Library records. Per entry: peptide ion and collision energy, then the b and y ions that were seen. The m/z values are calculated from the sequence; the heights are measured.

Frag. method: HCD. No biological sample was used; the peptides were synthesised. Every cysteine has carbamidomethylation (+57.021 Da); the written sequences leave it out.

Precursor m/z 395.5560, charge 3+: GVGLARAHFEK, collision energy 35
147.113;40 "y1+"
157.097;31 "b2+"
214.119;7 "b3+"
276.155;22 "y2+"
423.224;21 "y3+"
429.733;10 "y7++"
486.275;9 "y8++"
514.785;100 "y9++"
631.320;3 "y5+"
787.421;3 "y6+"
858.458;10 "y7+"

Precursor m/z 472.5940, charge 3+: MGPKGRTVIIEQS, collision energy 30
106.050;39 "y1+"
189.069;3 "b2+"
234.108;4 "y2+"
286.122;1 "b3+"
364.697;2 "b7++"
414.231;26 "b8++"
470.773;100 "b9++"
473.272;10 "y8++"
527.315;86 "b10++"
591.837;83 "b11++"
655.866;14 "b12++"
827.456;6 "b8+"
940.540;17 "b9+"
1053.624;3 "b10+"
1182.666;3 "b11+"

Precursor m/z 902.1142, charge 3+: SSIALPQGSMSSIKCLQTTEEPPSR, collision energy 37
175.071;6 "b2+"
175.119;14 "y1+"
288.155;42 "b3+"
359.193;43 "b4+"
456.257;100 "y4+"
585.299;9 "y5+"
714.342;11 "y6+"
815.389;15 "y7+"
916.437;26 "y8+"
932.451;6 "y16++"
1044.496;11 "y9+"
1060.522;4 "b20++"
1117.033;11 "y20++"
1157.580;18 "y10+"
1317.610;26 "y11+"
1445.705;20 "y12+"
1645.821;4 "y14+"
1732.853;5 "y15+"

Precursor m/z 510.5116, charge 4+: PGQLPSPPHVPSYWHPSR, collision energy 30
155.081;15 "b2+"
175.119;9 "y1+"
180.106;2 "y3++"
248.635;11 "y4++"
262.151;33 "y2+"
283.140;78 "b3+"
359.204;80 "y3+"
396.224;38 "b4+"
422.544;10 "y10+++"
423.206;4 "y6++"
454.895;10 "y11+++"
456.240;22 "b9++"
487.246;100 "y12+++"
496.263;33 "y4+"
505.775;4 "b10++"
515.249;62 "y8++"
516.257;31 "y13+++"
548.607;35 "y14+++"
560.948;6 "b15+++"
564.783;16 "y9++"
580.309;22 "b6+"
586.302;11 "y15+++"
633.312;11 "y10++"
679.349;6 "b13++"
681.839;16 "y11++"
682.342;22 "y5+"
730.365;47 "y12++"
772.388;4 "b14++"
773.881;6 "y13++"
822.408;22 "y14++"
845.405;7 "y6+"
911.473;4 "b9+"
932.437;6 "y7+"
1010.542;5 "b10+"
1029.490;40 "y8+"
1128.558;5 "y9+"

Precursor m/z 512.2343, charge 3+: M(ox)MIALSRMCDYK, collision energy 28
147.113;41 "y1+"
279.083;22 "b2+"
310.176;94 "y2+"
392.167;24 "b3+"
463.204;4 "b4+"
480.207;18 "y7++"
536.749;21 "y8++"
572.268;84 "y9++"
613.263;6 "b10++"
628.810;100 "y10++"
694.330;43 "y11++"

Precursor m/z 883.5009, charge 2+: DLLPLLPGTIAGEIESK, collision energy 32
147.113;1 "y1+"
229.118;24 "b2+"
234.145;3 "y2+"
342.202;9 "b3+"
363.187;2 "y3+"
439.255;15 "b4+"
476.271;3 "y4+"
551.293;9 "y11++"
552.339;12 "b5+"
605.314;1 "y5+"
607.835;6 "y12++"
662.336;7 "y6+"
665.423;5 "b6+"
712.903;5 "y14++"
733.373;9 "y7+"
769.445;1 "y15++"
846.457;3 "y8+"
947.504;2 "y9+"
1004.526;5 "y10+"
1101.579;100 "y11+"
1214.663;10 "y12+"
1327.747;2 "y13+"
1424.800;16 "y14+"

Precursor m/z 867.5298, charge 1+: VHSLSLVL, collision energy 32
231.170;3 "y2+"
237.135;100 "b2+"
324.167;73 "b3+"
437.251;21 "b4+"
524.283;40 "b5+"
637.367;76 "b6+"
736.435;41 "b7+"
768.461;8 "y7+"